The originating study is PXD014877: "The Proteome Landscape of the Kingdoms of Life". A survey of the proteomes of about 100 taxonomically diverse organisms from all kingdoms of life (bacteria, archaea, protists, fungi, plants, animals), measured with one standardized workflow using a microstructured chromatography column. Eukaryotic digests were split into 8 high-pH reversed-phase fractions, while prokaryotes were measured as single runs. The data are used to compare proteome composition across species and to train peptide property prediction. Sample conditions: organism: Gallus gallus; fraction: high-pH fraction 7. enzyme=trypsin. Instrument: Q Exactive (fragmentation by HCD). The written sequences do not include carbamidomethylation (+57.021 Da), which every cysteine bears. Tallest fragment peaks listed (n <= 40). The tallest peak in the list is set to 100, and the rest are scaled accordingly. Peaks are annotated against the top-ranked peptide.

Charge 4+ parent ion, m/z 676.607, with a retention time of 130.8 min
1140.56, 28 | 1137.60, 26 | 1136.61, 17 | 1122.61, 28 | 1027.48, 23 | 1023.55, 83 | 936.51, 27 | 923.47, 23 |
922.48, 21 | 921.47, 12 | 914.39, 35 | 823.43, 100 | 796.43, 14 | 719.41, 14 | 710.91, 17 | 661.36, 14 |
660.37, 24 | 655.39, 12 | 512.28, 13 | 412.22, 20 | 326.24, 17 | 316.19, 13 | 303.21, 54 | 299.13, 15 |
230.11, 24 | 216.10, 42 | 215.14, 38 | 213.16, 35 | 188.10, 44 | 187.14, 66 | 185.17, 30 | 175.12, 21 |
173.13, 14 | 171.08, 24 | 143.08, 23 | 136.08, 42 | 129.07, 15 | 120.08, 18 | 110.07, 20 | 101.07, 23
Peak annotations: 823.43 y6; 1023.55 y8; 187.14 int. TL-28; 303.21 y2; 188.10 a2; 216.10 b2; 136.08 imm. Y; 215.14 int. TL; 1122.61 y9; 936.51 y7; 1137.60 y19^2+; 660.37 y5; 230.11 int. TQ; 101.07 imm. Q; 175.12 y1; 110.07 imm. H; 412.22 y6^2+; 299.13 b3-18; 796.43 y20^3+; 512.28 y8^2+; 316.19 int. TTL
Best hit: NTTLETLHQNSITQVSIYEIDKR
Certainty: 0.90
Competing matches: n/a
Backbone bonds with an ion: 10 of 22
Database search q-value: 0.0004
Source protein: Actin-related protein 2/3 complex subunit (ARPC1A, A0A8V0ZJ54)
Location: 316-338
Residues the ladder does not order: N1-T2, E5-Q14, E19-D21